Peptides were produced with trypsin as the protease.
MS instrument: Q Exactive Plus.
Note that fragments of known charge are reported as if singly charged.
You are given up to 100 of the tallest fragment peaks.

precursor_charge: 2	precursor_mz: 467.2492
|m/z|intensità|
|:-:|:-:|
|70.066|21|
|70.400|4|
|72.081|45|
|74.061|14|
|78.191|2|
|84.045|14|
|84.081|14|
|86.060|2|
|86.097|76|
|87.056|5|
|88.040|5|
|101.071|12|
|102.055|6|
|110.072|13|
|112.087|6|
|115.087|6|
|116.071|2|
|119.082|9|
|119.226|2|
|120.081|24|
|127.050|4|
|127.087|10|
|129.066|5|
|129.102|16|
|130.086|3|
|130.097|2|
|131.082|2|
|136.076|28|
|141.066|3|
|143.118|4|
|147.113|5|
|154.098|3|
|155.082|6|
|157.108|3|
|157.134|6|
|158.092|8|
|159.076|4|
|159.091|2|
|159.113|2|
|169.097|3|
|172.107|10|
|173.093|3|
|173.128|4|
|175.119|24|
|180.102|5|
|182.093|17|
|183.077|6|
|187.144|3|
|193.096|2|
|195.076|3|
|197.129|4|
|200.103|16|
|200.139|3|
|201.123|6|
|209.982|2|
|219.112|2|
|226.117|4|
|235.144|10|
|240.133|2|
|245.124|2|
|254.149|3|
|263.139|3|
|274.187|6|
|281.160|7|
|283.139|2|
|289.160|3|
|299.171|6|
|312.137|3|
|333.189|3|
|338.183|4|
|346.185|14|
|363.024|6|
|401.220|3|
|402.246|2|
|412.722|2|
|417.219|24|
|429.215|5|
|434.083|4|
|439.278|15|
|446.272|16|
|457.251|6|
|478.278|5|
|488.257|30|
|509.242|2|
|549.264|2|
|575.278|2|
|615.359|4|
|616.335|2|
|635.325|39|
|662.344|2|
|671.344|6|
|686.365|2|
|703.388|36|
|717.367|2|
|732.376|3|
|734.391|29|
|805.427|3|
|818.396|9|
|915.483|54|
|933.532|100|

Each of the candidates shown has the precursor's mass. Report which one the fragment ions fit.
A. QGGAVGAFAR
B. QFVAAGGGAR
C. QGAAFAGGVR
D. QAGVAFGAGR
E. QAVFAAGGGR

The answer is QAVFAAGGGR, option E.

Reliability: 0.99
Fragment matches:
72.08: immonium V
84.05: immonium Q-17
101.07: a1
112.09: immonium R-17
120.08: immonium F
157.11: y1-18
158.09: y1-17
172.11: a2
175.12: y1
182.09: b2-18
183.08: b2-17
200.10: b2
281.16: b3-18
289.16: y3
299.17: b3
346.19: y4
417.22: y5
429.22: b4-17
488.26: y6
635.33: y7
717.37: y8-17
734.39: y8
805.43: y9